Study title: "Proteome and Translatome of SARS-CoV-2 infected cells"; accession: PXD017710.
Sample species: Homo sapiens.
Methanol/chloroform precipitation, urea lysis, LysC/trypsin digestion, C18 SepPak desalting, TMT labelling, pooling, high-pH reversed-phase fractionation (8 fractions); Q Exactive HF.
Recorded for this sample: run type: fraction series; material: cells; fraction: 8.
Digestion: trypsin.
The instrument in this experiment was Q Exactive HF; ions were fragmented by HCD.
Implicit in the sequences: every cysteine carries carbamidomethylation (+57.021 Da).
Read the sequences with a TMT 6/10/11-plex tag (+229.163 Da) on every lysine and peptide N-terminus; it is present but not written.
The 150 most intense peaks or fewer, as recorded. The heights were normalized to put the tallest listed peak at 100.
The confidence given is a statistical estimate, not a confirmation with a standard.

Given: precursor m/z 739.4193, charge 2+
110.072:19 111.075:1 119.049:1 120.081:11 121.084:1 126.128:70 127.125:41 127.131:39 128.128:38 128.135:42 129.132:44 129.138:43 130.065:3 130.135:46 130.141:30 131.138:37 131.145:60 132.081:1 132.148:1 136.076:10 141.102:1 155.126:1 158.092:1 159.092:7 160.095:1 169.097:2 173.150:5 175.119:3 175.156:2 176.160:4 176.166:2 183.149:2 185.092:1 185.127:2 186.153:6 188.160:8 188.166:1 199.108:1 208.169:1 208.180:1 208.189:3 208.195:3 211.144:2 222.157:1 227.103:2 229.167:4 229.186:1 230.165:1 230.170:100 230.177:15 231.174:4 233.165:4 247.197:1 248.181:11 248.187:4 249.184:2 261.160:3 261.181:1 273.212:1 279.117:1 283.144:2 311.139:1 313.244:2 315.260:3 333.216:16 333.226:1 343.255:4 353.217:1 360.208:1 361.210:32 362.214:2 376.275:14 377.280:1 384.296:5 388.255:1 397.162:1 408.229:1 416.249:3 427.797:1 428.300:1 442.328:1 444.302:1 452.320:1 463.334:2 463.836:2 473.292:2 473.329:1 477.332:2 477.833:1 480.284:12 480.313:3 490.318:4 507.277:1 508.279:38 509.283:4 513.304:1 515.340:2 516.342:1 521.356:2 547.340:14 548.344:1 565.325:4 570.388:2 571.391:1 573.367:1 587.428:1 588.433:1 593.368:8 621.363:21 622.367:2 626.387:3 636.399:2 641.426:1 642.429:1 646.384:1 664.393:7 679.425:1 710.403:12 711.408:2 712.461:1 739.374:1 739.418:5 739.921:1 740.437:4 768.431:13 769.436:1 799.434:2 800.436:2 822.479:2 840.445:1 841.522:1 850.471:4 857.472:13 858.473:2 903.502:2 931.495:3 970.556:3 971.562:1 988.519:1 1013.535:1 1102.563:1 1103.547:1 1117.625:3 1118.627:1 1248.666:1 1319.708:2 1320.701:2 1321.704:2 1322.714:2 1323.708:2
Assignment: MFIFYGNK [confident, 99%]
Calculated monoisotopic mass: 1476.8205 Da | Mass error: +2.4 ppm | Share of listed intensity explained: 79% | Cleavages seen: 7 of 7 | Source protein: AP-2 complex subunit alpha-2 (AP2A2, O94973) | Location: 738-745 | Residues the ladder does not order: none
Interpreted peaks: 376.275 y1+; 490.318 y2+; 547.340 y3+; 710.403 y4+; 857.472 y5+; 970.556 y6+; 1117.625 y7+; 361.210 b1+; 508.279 b2+; 621.363 b3+; 768.431 b4+; 931.495 b5+; 988.519 b6+; 1102.563 b7+; 473.292 y2-NH3+; 840.445 y5-NH3+; 333.216 a1+; 480.284 a2+; 593.368 a3+; 740.437 a4+; 903.502 a5+; 739.418 p++; 233.165 int(FI-CO); 261.160 int(FI); 283.144 int(FY-CO); 311.139 int(FY); 408.229 int(FIF); 120.081 imm. F; 136.076 imm. Y; 230.170 intact tag; 126.128 tag reporter; 127.125 tag reporter; 127.131 tag reporter; 128.128 tag reporter; 128.135 tag reporter; 129.132 tag reporter; 129.138 tag reporter; 130.135 tag reporter; 130.141 tag reporter; 131.138 tag reporter; 131.145 tag reporter; 121.084 imm. F isotope; 132.148 tag reporter isotope; 231.174 intact tag isotope; 362.214 b1+ isotope; 377.280 y1+ isotope; 509.283 b2+ isotope; 548.344 y3+ isotope; 622.367 b3+ isotope; 711.408 y4+ isotope; 739.921 p++ isotope; 769.436 b4+ isotope; 858.473 y5+ isotope; 971.562 y6+ isotope; 1118.627 y7+ isotope